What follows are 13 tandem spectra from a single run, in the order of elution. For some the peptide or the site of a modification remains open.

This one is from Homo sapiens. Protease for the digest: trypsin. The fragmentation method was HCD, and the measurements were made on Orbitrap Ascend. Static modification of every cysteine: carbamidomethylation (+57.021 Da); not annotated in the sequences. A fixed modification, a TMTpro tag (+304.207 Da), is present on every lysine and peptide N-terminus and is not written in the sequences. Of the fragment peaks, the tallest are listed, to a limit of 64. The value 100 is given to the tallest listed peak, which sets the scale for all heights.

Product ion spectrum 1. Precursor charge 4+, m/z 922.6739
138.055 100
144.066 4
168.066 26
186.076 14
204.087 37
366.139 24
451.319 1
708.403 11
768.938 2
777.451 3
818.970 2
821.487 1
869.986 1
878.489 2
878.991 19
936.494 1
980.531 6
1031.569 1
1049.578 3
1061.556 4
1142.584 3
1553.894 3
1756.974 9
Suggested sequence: GGNVTLPCK with an N-glycan of about 2134 Da, composition not settled
Probability: 90%
Not ruled out: none found
Interpreted peaks:
138.055,HexNAc fragment
144.066,HexNAc fragment
168.066,HexNAc-2H2O
186.076,HexNAc-H2O
204.087,HexNAc
366.139,HexHexNAc
451.319,y1
708.403,y3
777.451,Y0^2
821.487,y4
878.991,Y1^2
980.531,Y2^2
1061.556,Y3^2
1142.584,Y4^2
1553.894,Y0
1756.974,Y1

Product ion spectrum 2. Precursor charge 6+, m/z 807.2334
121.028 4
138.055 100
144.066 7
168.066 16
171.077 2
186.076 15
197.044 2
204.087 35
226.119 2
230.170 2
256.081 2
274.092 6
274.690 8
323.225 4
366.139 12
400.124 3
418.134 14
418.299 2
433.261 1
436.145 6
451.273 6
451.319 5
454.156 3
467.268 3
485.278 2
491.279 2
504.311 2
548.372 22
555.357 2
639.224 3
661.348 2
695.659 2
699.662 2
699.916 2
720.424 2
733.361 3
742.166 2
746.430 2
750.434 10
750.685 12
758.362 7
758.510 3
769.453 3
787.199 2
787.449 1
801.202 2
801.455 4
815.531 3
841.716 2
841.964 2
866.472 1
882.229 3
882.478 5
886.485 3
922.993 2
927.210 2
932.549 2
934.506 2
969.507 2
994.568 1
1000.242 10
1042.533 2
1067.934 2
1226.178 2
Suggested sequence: no confident match

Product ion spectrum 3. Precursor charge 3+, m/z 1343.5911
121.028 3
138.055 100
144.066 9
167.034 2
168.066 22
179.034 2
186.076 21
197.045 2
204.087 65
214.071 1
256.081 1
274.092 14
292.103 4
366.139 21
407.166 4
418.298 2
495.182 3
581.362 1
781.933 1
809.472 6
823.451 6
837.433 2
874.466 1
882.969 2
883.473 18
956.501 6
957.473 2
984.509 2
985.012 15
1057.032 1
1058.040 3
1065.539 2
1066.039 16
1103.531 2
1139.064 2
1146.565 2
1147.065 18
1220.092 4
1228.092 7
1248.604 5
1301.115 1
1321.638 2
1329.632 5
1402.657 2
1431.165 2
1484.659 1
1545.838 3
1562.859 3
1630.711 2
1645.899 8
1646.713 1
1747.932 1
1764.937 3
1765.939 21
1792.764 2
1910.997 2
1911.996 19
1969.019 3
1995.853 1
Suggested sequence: LYLDHNN[Glycan:HexNAc6Hex5Fuc1NeuAc1]LTR
Probability: 90%
Not ruled out: none found
Formula: C158[13C]7H267N25[15N]2O87 | Explained intensity: 82% | Protein's organism: Homo sapiens
Interpreted peaks:
138.055,HexNAc fragment
144.066,HexNAc fragment
168.066,HexNAc-2H2O
186.076,HexNAc-H2O
204.087,HexNAc
274.092,NeuAc-H2O
292.103,NeuAc
366.139,HexHexNAc
418.298,b1
581.362,b2
781.933,Y0^2
809.472,b4
883.473,Y1^2
956.501,Y1+Fuc^2
985.012,Y2^2
1058.040,Y2+Fuc^2
1066.039,Y3^2
1147.065,Y4^2
1228.092,Y5^2
1562.859,Y0
1765.939,Y1
1911.996,Y1+Fuc
1969.019,Y2

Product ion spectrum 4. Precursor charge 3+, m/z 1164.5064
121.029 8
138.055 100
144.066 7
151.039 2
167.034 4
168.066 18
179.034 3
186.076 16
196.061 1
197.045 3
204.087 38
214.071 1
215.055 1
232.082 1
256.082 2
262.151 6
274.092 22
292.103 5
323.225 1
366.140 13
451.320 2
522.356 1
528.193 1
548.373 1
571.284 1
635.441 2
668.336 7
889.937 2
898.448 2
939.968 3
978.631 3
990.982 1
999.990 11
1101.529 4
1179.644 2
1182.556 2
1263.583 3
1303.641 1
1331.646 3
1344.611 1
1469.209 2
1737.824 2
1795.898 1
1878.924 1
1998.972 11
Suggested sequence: FENQTGFPPPDSR carrying about 1696 Da of N-glycan of unsettled composition
Probability: 90%
Not ruled out: none found
Interpreted peaks:
138.055,HexNAc fragment
144.066,HexNAc fragment
168.066,HexNAc-2H2O
186.076,HexNAc-H2O
204.087,HexNAc
262.151,y2
366.140,HexHexNAc
528.193,Hex2HexNAc
571.284,y5
668.336,y6
898.448,Y0^2
999.990,Y1^2
1101.529,y10
1182.556,Y3^2
1263.583,Y4^2
1344.611,y12
1795.898,Y0
1998.972,Y1

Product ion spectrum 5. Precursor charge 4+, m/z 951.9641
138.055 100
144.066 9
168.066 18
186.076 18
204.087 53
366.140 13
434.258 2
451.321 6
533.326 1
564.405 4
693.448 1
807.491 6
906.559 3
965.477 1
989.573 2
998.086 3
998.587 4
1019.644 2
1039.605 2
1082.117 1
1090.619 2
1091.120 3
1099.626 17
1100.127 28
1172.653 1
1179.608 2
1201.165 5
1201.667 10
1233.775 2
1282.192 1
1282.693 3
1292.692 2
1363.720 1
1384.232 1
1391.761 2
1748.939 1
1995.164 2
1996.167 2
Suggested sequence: EVN[Glycan:HexNAc5Hex4Fuc1]DTLLVNELK
Probability: 90%
Not ruled out: none found
Formula: C146[13C]14H268N22[15N]4O77 | Explained intensity: 94% | Protein's organism: Homo sapiens
Interpreted peaks:
138.055,HexNAc fragment
144.066,HexNAc fragment
168.066,HexNAc-2H2O
186.076,HexNAc-H2O
204.087,HexNAc
366.140,HexHexNAc
434.258,b1
451.321,y1
533.326,b2
564.405,y2
693.448,y3
807.491,y4
906.559,y5
998.086,Y0^2
998.587,Y0^2 M+1
1019.644,y6
1099.626,Y1^2
1100.127,Y1^2 M+1
1172.653,Y1+Fuc^2
1201.165,Y2^2
1201.667,Y2^2 M+1
1233.775,y8
1282.192,Y3^2
1282.693,Y3^2 M+1
1995.164,Y0
1996.167,Y0 M+1

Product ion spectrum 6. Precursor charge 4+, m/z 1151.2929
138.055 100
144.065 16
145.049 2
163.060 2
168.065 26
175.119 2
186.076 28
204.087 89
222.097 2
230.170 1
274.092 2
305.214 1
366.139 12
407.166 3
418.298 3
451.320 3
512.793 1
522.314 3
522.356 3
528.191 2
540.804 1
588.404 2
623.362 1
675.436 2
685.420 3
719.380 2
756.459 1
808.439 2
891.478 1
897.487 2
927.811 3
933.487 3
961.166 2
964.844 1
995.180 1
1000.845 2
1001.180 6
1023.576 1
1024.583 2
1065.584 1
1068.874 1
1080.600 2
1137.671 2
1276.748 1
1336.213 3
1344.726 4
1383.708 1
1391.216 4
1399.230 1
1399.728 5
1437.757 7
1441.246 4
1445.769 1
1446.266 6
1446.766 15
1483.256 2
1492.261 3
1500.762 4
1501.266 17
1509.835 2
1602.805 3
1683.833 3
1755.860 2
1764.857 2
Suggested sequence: no confident match

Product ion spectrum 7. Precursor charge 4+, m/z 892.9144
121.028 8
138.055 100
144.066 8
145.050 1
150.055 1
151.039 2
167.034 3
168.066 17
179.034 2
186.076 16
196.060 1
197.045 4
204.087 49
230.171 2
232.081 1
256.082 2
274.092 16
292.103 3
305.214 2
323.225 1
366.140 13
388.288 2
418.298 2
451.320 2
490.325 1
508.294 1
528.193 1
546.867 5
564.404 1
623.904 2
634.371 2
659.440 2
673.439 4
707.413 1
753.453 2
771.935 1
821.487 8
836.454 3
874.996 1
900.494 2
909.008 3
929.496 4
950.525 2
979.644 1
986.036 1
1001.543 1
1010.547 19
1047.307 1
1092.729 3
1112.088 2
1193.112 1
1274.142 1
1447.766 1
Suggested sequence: not identified

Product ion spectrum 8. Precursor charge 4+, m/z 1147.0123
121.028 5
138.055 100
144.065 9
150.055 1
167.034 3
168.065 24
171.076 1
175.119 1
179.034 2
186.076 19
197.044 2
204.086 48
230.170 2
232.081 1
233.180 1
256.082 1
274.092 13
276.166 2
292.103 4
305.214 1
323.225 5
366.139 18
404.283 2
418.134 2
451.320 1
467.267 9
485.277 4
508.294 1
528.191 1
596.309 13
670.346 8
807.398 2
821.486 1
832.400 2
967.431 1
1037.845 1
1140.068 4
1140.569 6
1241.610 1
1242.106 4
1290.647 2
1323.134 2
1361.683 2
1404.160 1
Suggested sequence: VCQDCPLLAPLNDTR carrying about 2508 Da of N-glycan of unsettled composition, taking the precursor as the M+1 isotope peak
Probability: 90%
Not ruled out: none found
Interpreted peaks:
138.055,HexNAc fragment
144.065,HexNAc fragment
168.065,HexNAc-2H2O
175.119,y1
186.076,HexNAc-H2O
204.086,HexNAc
276.166,y2
305.214,intact tag
366.139,HexHexNAc
404.283,b1
528.191,Hex2HexNAc
807.398,b4
967.431,b5
1140.068,Y1^2
1140.569,Y1^2 M+1
1241.610,Y2^2
1290.647,b8
1361.683,b9

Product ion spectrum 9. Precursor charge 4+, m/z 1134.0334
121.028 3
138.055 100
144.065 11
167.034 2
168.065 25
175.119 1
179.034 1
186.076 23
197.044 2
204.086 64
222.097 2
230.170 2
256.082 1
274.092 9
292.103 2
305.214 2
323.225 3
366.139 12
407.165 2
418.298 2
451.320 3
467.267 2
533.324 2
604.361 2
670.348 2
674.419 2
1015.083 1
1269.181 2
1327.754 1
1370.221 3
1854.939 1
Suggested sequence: no confident match

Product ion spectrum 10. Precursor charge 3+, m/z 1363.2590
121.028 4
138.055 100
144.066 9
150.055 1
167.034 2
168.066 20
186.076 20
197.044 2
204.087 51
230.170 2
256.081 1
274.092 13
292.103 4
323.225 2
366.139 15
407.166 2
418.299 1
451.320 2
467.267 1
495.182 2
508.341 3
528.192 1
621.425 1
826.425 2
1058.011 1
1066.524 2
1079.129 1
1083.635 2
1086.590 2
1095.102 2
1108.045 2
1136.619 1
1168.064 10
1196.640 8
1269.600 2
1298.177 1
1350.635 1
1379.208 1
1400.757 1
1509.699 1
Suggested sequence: no peptide assigned

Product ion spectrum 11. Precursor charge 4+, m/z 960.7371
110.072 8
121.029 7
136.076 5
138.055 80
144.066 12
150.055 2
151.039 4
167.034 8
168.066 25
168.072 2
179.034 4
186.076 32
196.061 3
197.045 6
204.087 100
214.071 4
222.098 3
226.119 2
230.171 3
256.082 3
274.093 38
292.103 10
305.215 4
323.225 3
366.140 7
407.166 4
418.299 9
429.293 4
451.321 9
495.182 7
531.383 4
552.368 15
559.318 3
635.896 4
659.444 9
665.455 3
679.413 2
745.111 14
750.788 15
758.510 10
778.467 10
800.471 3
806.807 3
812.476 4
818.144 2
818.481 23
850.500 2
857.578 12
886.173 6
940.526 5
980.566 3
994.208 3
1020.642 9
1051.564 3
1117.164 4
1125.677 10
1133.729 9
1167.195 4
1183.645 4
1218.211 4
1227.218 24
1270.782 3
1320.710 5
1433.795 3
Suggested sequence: LLQVVYLHSNN[Glycan:HexNAc4Hex3NeuAc1]ITK
Probability: 90%
Not ruled out: none found
Formula: C152[13C]14H273N27[15N]4O70 | Explained intensity: 79% | Protein's organism: Homo sapiens
Interpreted peaks:
110.072,H immonium
136.076,Y immonium
138.055,HexNAc fragment
144.066,HexNAc fragment
168.066,HexNAc-2H2O
186.076,HexNAc-H2O
204.087,HexNAc
274.093,NeuAc-H2O
292.103,NeuAc
305.215,intact tag
366.140,HexHexNAc
418.299,b1
451.321,y1
531.383,b2
552.368,y2
559.318,y7^2
635.896,b8^2
659.444,b3
665.455,y3
679.413,b9^2
750.788,Y0^3
758.510,b4
818.481,Y1^3
857.578,b5
886.173,Y2^3
980.566,y6
994.208,Y4^3
1020.642,b6
1125.677,Y0^2
1133.729,b7
1227.218,Y1^2
1270.782,b8

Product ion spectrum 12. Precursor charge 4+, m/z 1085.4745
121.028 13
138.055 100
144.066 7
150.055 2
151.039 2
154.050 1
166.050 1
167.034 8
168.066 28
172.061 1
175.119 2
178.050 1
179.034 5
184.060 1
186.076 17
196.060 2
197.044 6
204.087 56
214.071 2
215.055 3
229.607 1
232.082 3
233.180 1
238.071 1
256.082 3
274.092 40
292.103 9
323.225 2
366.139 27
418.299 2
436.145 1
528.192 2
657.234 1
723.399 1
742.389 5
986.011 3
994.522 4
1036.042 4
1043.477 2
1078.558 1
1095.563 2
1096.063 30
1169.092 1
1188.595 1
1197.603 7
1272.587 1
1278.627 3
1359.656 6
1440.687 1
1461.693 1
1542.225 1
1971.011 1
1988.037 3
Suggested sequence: LAN[Glycan:HexNAc4Hex5Fuc1NeuAc2]LTQGEDQYYLR
Probability: 90%
Not ruled out: none found
Formula: C172[13C]7H285N27[15N]2O93 | Explained intensity: 82% | Protein's organism: Homo sapiens
Interpreted peaks:
138.055,HexNAc fragment
144.066,HexNAc fragment
168.066,HexNAc-2H2O
175.119,y1
186.076,HexNAc-H2O
204.087,HexNAc
274.092,NeuAc-H2O
292.103,NeuAc
366.139,HexHexNAc
418.299,b1
528.192,Hex2HexNAc
657.234,HexHexNAcNeuAc
742.389,y5
994.522,Y0^2
1043.477,y8
1096.063,Y1^2
1169.092,Y1+Fuc^2
1197.603,Y2^2
1272.587,y10
1278.627,Y3^2
1359.656,Y4^2
1440.687,Y5^2
1988.037,Y0

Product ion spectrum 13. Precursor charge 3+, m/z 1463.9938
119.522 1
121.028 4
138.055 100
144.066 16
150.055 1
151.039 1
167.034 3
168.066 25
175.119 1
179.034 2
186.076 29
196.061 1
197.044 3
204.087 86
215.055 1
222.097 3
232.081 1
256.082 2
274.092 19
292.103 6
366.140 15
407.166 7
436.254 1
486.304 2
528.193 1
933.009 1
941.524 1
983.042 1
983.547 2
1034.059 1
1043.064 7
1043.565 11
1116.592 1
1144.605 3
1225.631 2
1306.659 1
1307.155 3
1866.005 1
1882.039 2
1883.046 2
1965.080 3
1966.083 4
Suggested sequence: MIENGSLSFLPTLR, glycosylated (about 2508 Da of glycan, composition uncertain)
Probability: 90%
Not ruled out: none found
Interpreted peaks:
138.055,HexNAc fragment
144.066,HexNAc fragment
168.066,HexNAc-2H2O
175.119,y1
186.076,HexNAc-H2O
204.087,HexNAc
366.140,HexHexNAc
436.254,b1
486.304,y4
528.193,Hex2HexNAc
941.524,Y0^2
1043.064,Y1^2
1043.565,Y1^2 M+1
1144.605,Y2^2
1225.631,Y3^2
1306.659,Y4^2
1307.155,Y4^2 M+1
1882.039,Y0
1883.046,Y0 M+1